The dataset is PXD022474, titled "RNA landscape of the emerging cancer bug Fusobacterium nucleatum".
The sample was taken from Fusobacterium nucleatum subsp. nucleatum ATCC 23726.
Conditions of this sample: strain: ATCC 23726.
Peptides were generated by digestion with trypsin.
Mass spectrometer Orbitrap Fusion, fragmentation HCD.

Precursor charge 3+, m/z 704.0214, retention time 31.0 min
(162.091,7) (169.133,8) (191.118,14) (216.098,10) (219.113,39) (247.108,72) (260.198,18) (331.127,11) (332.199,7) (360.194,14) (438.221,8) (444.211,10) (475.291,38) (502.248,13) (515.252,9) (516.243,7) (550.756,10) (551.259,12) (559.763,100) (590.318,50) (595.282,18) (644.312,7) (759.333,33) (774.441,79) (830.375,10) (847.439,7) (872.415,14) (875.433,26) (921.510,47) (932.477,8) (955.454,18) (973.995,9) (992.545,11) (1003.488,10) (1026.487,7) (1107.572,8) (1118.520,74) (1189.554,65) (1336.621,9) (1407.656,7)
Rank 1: (+26)-YGITREEQDAFALDSQLK
Estimated confidence: moderate, 65%
Other contenders: none in contention
Fragment annotation: 162.09 -> a1; 216.10 -> int(SQ); 219.11 -> a2; 247.11 -> b2; 260.20 -> y2; 331.13 -> int(DSQ); 332.20 -> a3; 360.19 -> b3; 438.22 -> b7++; 444.21 -> int(LDSQ); 475.29 -> y4; 502.25 -> b8++; 516.24 -> int(TREE); 550.76 -> b9-H2O++; 551.26 -> b9-H2O++ isotope; 559.76 -> b9++; 590.32 -> y5; 595.28 -> b10++; 774.44 -> y7; 847.44 -> a7; 875.43 -> b7; 921.51 -> y8; 932.48 -> y16++; 992.55 -> y9; 1003.49 -> b8; 1107.57 -> y10; 1118.52 -> b9; 1189.55 -> b10; 1336.62 -> b11; 1407.66 -> b12